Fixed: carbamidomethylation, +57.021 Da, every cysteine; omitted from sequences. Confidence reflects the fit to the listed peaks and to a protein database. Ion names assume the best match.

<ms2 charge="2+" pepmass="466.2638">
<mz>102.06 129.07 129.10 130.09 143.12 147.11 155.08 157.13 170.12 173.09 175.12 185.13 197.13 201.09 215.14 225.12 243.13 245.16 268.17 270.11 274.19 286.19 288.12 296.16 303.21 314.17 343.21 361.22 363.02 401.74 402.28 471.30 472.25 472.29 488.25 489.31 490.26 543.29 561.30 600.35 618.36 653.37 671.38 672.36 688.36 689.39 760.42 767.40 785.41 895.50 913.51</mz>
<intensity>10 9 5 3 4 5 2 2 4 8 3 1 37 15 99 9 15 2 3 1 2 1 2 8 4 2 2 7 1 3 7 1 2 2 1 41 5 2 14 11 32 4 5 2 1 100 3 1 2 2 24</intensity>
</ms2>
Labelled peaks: 102.06 (a1), 129.10 (y1-H2O), 130.09 (y1-NH3), 147.11 (y1), 157.13 (int IA-CO), 173.09 (int AE-CO), 185.13 (int IA), 201.09 (int AE), 215.14 (a2), 225.12 (b2-H2O), 243.13 (b2), 245.16 (y4++), 270.11 (int AES-H2O), 286.19 (y2-NH3), 288.12 (int AES), 296.16 (b3-H2O), 303.21 (y2), 314.17 (b3), 343.21 (int SVR), 401.74 (y7++), 402.28 (y3), 471.30 (y4-H2O), 472.25 (int ESVR), 472.29 (y4-NH3), 489.31 (y4), 600.35 (y5-H2O), 618.36 (y5), 671.38 (y6-H2O), 672.36 (y6-NH3), 689.39 (y6), 767.40 (b7-H2O), 785.41 (b7)
ID: EIAESVRK 50%; alternatively ELAESVRK 50%
Leucine and isoleucine cannot be told apart here.
Precursor neutral mass: 930.513 Da

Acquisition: The sample was prepared from Mus musculus. Cleaved with trypsin. Instrument of acquisition: Q Exactive HF. Peaks come from MaxQuant's processed lists, in which most multiply charged fragments are given as 1+.